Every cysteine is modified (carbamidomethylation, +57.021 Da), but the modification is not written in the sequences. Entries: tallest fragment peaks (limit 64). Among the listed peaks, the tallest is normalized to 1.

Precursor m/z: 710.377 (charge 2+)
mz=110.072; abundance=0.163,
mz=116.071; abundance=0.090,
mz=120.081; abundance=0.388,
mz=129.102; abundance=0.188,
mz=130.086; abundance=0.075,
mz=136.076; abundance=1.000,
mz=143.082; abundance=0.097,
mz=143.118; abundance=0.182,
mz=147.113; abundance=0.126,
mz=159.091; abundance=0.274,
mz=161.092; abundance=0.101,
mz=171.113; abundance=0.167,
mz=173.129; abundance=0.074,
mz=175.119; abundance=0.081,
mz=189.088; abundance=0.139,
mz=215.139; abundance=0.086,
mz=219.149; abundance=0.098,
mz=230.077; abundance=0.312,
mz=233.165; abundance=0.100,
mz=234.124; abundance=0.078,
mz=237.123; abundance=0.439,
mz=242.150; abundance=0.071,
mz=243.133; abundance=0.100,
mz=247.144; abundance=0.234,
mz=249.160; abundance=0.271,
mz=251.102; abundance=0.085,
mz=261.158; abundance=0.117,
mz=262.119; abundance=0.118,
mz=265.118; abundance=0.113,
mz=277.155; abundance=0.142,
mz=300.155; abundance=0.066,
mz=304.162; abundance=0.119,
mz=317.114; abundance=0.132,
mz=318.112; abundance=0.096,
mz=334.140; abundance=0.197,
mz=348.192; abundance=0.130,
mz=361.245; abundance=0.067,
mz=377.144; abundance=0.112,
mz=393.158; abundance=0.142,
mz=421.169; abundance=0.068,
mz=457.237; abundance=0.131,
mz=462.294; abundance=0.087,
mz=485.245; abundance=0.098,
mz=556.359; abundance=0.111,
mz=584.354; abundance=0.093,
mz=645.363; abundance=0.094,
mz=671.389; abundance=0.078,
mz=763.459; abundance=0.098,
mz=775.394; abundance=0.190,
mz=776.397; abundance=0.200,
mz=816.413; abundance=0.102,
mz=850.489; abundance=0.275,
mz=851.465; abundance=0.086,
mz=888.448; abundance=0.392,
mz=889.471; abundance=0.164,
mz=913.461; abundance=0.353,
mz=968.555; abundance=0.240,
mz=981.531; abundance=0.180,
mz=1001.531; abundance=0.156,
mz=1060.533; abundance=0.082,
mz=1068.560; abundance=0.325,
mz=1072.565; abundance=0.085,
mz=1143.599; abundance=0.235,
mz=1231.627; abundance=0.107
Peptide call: YIAAIGADLIDER (prob. 99%)
PTMs: none | Monoisotopic mass: 1418.7405 Da | Intensity explained: 29% | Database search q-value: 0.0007 | Protein match: Elongation factor 3A (YEF3, P16521) | Organism: Saccharomyces cerevisiae | Measured neutral mass: 1418.739 Da | Peptide ends: one end was not made by the enzyme | Residues whose order the peaks leave open: Y1-I2, G6-D8, L9-D11
Assigned peaks: [(136.076, "Imm-Y"), (175.119, "y1"), (242.150, "int AIG"), (249.160, "a2"), (277.155, "b2"), (300.155, "int ADL"), (304.162, "y2"), (348.192, "b3"), (645.363, "y5"), (775.394, "b8"), (888.448, "y8"), (1001.531, "y9"), (1072.565, "y10"), (1143.599, "y11")]

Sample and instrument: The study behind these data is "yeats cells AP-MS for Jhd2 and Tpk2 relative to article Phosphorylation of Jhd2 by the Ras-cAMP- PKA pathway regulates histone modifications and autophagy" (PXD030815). Source organism: Saccharomyces cerevisiae. Sample details: material: affinity-purified protein complexes from cell lysate; medium: YPD rich medium; time: grown to OD600 1.0; extract: anti-FLAG or IgG bead affinity purification, on-bead trypsin digest. The digestion used trypsin. Measured on Q Exactive HF (HCD).